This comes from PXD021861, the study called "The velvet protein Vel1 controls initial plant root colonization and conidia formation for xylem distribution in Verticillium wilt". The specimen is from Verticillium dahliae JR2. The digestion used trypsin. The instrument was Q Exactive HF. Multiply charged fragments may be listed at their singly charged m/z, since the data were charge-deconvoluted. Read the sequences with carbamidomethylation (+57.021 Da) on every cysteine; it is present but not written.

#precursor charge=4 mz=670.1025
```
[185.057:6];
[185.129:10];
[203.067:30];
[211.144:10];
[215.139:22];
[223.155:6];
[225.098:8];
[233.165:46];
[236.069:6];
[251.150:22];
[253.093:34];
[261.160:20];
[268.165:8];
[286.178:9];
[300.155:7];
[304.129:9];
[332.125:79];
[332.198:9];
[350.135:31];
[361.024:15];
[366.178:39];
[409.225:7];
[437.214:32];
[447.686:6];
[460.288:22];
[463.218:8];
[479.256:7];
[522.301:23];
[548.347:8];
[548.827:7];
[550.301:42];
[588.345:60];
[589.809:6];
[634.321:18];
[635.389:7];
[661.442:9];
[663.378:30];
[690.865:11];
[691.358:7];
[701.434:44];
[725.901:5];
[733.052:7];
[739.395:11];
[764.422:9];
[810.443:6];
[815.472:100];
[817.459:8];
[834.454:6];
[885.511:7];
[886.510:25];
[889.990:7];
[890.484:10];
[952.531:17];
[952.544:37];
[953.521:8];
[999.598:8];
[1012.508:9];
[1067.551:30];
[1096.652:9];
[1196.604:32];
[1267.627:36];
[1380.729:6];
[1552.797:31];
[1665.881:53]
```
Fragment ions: 460.29 [y4], 588.35 [y5 +Q], 701.43 [y6 +I], 815.47 [y7 +N], 952.53 [y8 +H], 1067.55 [y9 +D], 1196.60 [y10 +E], 1267.63 [y11 +A], 634.32 [y11++], 1380.73 [y12 +L], 690.87 [y12++], 1552.80 [y14 +TA], 1665.88 [y15 +I], 889.99 [y16++ +L], 203.07 [b2 +DS], 350.14 [b3 +F], 463.22 [b4 +I], 1012.51 [b9], 185.06 [b2-H2O], 332.13 [b3-H2O], 185.13 [int(IA)], 215.14 [int(IT)], 223.16 [int(HL-CO)], 225.10 [int(DH-CO)], 233.17 [int(FI-CO)], 251.15 [int(HL)], 253.09 [int(DH)], 261.16 [int(FI)], 268.17 [int(ITA-H2O)], 286.18 [int(ITA)], 300.16 [int(AID)], 332.20 [int(FIA)], 366.18 [int(IDH)], 437.21 [int(AIDH)], 890.48 [y16++ 13C]
What it could be:
1) DSFIAIDHLITALAEDHNIQTALR, probability 99%
PTMs: none
Calculated mass: 2676.3871 Da
Matched intensity: 73%
Cleavages seen: 15 of 23
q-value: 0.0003
Protein: Clp R domain-containing protein (BJF96_g1739, A0A2J8CNB6)
Position in protein: 118-141
Taxon: Verticillium dahliae
Measured neutral mass: 2676.381 Da